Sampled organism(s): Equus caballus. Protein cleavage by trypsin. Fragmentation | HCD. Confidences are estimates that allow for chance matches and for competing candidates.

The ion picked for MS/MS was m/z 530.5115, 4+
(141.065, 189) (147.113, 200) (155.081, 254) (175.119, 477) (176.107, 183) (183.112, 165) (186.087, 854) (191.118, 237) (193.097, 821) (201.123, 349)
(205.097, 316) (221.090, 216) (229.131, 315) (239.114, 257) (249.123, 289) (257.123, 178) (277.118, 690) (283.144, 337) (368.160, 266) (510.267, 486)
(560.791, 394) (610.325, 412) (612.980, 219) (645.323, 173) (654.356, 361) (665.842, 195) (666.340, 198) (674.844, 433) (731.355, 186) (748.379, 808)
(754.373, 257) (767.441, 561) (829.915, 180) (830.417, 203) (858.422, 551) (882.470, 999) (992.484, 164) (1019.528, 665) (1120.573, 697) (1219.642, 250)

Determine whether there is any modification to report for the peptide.
No, none.

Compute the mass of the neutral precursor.
2118.017 Da, where the mass equals 4 times (m/z − 1.00728).

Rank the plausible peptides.
GAGAFGYFEVTHDITRYSK - very high, 99%

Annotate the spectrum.
882.470 y7, 186.087 b3, 193.097 internal GY-28, 748.379 y12^2, 1120.573 y9, 277.118 internal FE, 1019.528 y8, 767.441 y6, 858.422 y14^2, 510.267 y8^2, 674.844 y11^2, 610.325 y10^2, 560.791 y9^2, 654.356 y5, 201.123 internal VT, 205.097 internal FG, 229.131 a4, 249.123 internal FE-28, 368.160 internal FGY, 239.114 b4-18, 1219.642 y10, 221.090 internal GY, 830.417 y13^2 13C, 147.113 y1, 666.340 y11-18^2 13C, 665.842 y11-18^2, 829.915 y13^2, 257.123 b4, 645.323 y16^3, 183.112 internal VT-18

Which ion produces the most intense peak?
The m/z 882.470 peak is y7, meaning the last 7 residues (DITRYSK), charge 1+.